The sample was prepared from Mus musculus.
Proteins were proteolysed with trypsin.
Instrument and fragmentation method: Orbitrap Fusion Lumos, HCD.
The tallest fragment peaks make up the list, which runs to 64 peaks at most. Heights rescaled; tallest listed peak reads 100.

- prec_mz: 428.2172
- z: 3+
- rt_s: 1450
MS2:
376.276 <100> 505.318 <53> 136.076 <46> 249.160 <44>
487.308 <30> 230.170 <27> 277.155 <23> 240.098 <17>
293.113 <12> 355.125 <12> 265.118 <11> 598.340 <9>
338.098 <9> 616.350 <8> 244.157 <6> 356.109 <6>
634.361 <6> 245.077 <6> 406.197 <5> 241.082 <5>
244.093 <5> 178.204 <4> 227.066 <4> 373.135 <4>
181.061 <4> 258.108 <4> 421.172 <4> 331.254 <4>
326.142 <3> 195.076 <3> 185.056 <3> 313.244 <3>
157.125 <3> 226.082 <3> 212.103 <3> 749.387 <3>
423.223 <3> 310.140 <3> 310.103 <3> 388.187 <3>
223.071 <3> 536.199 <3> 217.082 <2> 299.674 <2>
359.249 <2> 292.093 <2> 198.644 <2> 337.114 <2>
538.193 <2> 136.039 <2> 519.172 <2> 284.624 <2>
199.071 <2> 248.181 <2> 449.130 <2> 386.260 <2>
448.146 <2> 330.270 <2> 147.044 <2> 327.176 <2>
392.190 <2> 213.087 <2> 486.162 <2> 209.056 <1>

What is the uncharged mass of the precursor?
1281.630 Da, obtained as 3 × (m/z − 1.00728).

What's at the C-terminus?
Lysine, symbol K.

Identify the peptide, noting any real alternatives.
IYEQDEEK[+229.1629] - 0.99

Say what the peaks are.
immonium Y at 136.076 | internal DE-CO at 217.082 | internal DE-H2O at 227.066 | whole tag at 230.170 | internal EQ-H2O at 240.098 | internal QD at 244.093 | y2-H2O²⁺ at 244.157 | internal DE at 245.077 | a2 at 249.160 | internal EQ at 258.108 | internal YE-CO at 265.118 | b2 at 277.155 | internal YE at 293.113 | internal EQD-H2O at 355.125 | y1-NH3 at 359.249 | internal EQD at 373.135 | y1 at 376.276 | b3-H2O at 388.187 | b3 at 406.197 | internal YEQ at 421.172 | y2-H2O at 487.308 | y2 at 505.318 | internal YEQD at 536.199 | y3-H2O at 616.350 | y3 at 634.361 | y4 at 749.387